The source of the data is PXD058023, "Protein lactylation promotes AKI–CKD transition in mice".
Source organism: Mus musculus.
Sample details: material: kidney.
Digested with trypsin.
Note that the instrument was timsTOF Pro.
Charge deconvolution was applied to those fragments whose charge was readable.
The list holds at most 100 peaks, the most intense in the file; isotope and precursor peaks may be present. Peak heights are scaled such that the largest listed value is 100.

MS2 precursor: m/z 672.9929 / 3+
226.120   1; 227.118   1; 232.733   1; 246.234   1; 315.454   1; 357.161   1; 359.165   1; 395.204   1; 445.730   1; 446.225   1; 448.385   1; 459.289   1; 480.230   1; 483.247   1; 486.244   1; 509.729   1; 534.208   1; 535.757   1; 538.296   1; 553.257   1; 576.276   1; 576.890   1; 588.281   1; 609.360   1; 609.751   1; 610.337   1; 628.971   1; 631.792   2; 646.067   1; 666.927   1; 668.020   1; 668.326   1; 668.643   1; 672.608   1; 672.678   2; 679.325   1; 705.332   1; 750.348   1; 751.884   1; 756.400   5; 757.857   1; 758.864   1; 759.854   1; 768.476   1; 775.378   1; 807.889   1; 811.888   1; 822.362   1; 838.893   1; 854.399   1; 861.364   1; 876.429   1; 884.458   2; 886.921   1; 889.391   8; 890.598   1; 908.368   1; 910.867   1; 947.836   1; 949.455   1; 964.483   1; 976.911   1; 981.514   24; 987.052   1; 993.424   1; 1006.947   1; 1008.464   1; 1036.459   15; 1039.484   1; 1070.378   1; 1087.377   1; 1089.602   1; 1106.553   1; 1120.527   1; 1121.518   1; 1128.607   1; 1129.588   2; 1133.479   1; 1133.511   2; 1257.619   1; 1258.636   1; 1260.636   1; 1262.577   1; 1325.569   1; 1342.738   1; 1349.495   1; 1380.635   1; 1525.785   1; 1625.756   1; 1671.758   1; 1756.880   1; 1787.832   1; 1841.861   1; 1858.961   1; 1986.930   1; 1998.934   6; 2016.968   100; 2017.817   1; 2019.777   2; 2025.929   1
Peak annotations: 395.20 y_3 +YGR, 756.40 y_5 +FK[+86.0368], 884.46 y_6 +Q, 981.51 y_7 +P, 1257.62 y_9 +EF, 757.86 y_11++ +PC[+57.0215], 889.39 b_7, 1036.46 b_8 +F, 1133.51 b_9 +P, 811.89 b_12++ +QFK[+86.0368], 964.48 y_7-NH3, 357.16 b_3-H2O, 509.73 b_8-H2O++, 1008.46 a_8, 2016.97 precursor
Best candidate: C[+57.0215]TLKPC[+57.0215]EFPQFK[+86.0368]YGR - possible, 40%
Observed mass: 2015.957 Da